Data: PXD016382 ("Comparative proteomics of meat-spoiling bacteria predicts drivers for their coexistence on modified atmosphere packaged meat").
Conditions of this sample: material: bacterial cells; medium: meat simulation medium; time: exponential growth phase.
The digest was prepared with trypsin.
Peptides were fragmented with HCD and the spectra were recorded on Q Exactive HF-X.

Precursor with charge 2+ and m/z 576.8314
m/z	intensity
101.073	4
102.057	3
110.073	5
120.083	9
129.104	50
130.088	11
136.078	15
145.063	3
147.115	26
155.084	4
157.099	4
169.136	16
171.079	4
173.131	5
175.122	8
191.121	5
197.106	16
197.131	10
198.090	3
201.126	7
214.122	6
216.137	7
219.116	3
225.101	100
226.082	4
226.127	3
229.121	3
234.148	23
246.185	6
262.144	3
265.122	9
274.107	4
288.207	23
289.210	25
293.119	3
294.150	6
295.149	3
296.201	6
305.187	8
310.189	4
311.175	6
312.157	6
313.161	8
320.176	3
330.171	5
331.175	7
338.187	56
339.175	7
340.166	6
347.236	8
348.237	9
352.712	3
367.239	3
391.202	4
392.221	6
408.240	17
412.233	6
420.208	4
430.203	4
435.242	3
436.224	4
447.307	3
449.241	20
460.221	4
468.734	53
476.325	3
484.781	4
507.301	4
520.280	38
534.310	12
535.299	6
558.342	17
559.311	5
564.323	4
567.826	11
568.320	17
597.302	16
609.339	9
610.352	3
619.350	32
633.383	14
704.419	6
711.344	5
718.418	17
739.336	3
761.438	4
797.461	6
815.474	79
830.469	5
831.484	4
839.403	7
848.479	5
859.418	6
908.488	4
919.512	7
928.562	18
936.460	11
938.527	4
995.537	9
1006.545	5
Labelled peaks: none made
Top hit: no reliable match
Measured neutral mass: 1151.648 Da